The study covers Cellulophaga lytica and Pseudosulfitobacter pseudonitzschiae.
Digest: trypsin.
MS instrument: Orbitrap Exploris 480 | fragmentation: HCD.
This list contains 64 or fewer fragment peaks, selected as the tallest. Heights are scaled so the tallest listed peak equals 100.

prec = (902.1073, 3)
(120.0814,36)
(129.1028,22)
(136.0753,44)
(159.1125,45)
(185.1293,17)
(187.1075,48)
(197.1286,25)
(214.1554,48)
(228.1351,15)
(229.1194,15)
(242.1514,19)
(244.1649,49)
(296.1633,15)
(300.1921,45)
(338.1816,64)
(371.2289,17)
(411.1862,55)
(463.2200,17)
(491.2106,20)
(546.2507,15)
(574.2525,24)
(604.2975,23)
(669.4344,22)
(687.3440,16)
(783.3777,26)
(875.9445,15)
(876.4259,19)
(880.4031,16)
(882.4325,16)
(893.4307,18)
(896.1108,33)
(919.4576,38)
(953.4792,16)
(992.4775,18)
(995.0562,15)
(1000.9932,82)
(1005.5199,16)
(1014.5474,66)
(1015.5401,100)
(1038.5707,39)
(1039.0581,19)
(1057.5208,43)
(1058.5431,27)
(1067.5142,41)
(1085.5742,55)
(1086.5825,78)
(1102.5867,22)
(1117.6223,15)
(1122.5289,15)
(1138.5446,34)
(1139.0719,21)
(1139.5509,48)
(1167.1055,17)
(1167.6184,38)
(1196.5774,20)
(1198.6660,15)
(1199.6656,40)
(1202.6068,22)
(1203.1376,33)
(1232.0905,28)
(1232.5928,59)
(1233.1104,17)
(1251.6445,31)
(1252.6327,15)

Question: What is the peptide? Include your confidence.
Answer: QLADYLYSNASNLLANAVSKDDYR
Chance of being right: 0.90

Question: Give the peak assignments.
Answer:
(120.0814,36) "?"
(129.1028,22) "?"
(136.0753,44) "immonium Y"
(159.1125,45) "internal VS-CO"
(185.1293,17) "internal LA"
(187.1075,48) "internal VS"
(197.1286,25) "?"
(214.1554,48) "a(2)"
(228.1351,15) "internal NL"
(229.1194,15) "?"
(242.1514,19) "b(2)"
(244.1649,49) "?"
(296.1633,15) "b(3)-NH3"
(300.1921,45) "?"
(338.1816,64) "y(2)"
(371.2289,17) "?"
(411.1862,55) "b(4)-NH3"
(463.2200,17) "internal LADY"
(491.2106,20) "?"
(546.2507,15) "?"
(574.2525,24) "b(5)-NH3"
(604.2975,23) "?"
(669.4344,22) "?"
(687.3440,16) "b(6)-NH3"
(783.3777,26) "y(6)"
(875.9445,15) "y(16)^2+"
(876.4259,19) "?"
(880.4031,16) "?"
(882.4325,16) "y(7)"
(893.4307,18) "?"
(896.1108,33) "p-H2O^3+"
(919.4576,38) "y(17)^2+"
(953.4792,16) "y(8)"
(992.4775,18) "y(18)-NH3^2+"
(995.0562,15) "?"
(1000.9932,82) "y(18)^2+"
(1005.5199,16) "?"
(1014.5474,66) "?"
(1015.5401,100) "?"
(1038.5707,39) "?"
(1039.0581,19) "?"
(1057.5208,43) "y(19)^2+"
(1058.5431,27) "?"
(1067.5142,41) "y(9)"
(1085.5742,55) "?"
(1086.5825,78) "?"
(1102.5867,22) "?"
(1117.6223,15) "?"
(1122.5289,15) "b(10)-NH3"
(1138.5446,34) "y(10)"
(1139.0719,21) "y(20)^2+"
(1139.5509,48) "b(10)"
(1167.1055,17) "?"
(1167.6184,38) "?"
(1196.5774,20) "y(21)^2+"
(1198.6660,15) "?"
(1199.6656,40) "?"
(1202.6068,22) "?"
(1203.1376,33) "?"
(1232.0905,28) "y(22)^2+"
(1232.5928,59) "y(22)^2+ iso1"
(1233.1104,17) "?"
(1251.6445,31) "y(11)"
(1252.6327,15) "?"

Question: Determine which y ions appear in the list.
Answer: y2, y6, y7, y8, y9, y10, y11, y16, y17, y18, y19, y20, y21 and y22.

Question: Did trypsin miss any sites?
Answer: The enzyme failed to cut after K20, giving a count of 1.

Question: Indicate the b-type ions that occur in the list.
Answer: b2 and b10.